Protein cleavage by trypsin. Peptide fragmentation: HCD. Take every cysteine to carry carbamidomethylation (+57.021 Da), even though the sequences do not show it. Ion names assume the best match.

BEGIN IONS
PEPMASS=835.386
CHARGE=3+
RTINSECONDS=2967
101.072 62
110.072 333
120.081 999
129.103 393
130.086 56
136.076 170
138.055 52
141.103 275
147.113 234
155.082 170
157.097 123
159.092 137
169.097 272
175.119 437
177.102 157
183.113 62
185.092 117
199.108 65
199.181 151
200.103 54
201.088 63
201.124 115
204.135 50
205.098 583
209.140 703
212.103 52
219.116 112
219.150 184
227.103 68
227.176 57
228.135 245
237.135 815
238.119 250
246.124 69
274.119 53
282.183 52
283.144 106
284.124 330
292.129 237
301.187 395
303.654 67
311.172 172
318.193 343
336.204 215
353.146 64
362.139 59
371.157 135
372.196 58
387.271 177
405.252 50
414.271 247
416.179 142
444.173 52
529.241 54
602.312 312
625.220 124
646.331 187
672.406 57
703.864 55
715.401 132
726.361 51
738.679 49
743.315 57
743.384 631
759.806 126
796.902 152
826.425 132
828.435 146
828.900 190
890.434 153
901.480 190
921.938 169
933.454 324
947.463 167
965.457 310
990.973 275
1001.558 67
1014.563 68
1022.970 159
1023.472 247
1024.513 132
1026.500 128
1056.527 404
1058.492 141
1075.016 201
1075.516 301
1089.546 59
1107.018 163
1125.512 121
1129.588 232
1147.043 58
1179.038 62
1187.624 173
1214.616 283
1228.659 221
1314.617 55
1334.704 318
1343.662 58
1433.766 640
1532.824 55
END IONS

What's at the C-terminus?
Arginine, written R.

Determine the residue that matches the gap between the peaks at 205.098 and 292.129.
The gap is 87.031, which matches serine (S), residue mass 87.032.

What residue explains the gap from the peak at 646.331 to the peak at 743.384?
The separation is 97.053, consistent with proline (P) at residue mass 97.053.

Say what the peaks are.
175.119 -> y1+ +R, 646.331 -> y5+, 743.384 -> y6+ +P, 372.196 -> y6++, 1314.617 -> y11+, 828.900 -> y13++ +WR, 921.938 -> y14++ +W, 965.457 -> y15++ +S, 1022.970 -> y16++ +D, 1058.492 -> y17++ +A, 1107.018 -> y18++ +P, 1179.038 -> y20++ +GS, 205.098 -> b2+ +FG, 292.129 -> b3+ +S, 726.361 -> y6-NH3+, 826.425 -> y7-CH4SO+, 796.902 -> y13-CH4SO++, 933.454 -> y15-CH4SO++, 990.973 -> y16-CH4SO++, 1075.016 -> y18-CH4SO++, 1147.043 -> y20-CH4SO++, 274.119 -> b3-H2O+, 177.102 -> a2+, 284.124 -> int(PAD), 371.157 -> int(SPAD), 743.315 -> int(PADSWW), 120.081 -> immonium F, 159.092 -> immonium W, 1023.472 -> y16++ iso1, 1075.516 -> y18-CH4SO++ iso1

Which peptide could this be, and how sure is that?
1) FGSPADSWWRPEPTM(ox)PPTSWR: confident

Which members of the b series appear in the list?
b2 and b3.